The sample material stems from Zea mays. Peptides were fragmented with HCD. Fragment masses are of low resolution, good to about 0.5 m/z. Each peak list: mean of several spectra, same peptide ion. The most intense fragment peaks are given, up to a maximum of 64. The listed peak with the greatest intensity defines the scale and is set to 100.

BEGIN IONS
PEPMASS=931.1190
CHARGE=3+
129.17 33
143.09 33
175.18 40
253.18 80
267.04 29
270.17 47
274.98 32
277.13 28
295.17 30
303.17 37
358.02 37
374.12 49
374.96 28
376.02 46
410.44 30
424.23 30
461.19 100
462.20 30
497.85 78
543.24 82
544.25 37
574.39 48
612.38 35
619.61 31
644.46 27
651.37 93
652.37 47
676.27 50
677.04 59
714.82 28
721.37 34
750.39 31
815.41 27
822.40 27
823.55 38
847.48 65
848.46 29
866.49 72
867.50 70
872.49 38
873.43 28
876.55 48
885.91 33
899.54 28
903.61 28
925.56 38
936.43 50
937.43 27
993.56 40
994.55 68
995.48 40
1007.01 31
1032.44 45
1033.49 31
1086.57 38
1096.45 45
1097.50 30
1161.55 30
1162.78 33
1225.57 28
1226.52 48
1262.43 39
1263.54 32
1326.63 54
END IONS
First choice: IRPGIN[+0.9840]PVM[+15.9949]IDELTEC[+57.0215]NTM[+15.9949]LSAQR
Match probability: 0.80
Not ruled out: IRPGINPVM[+15.9949]IDELTEC[+57.0215]N[+0.9840]TM[+15.9949]LSAQR, 0.20
Annotated peaks (top candidate):
461.19,y4+
677.04,b12++
1326.63,y11+
936.43,y8+
374.12,y3+
574.39,y5+
270.17,b2+
1096.45,y9+
175.18,y1+
303.17,y2+
612.38,b11++
721.37,y6+
462.20,y4+ iso1
1097.50,y9+ iso1
424.23,b4+
1225.57,y10+
937.43,y8+ iso1
822.40,y7+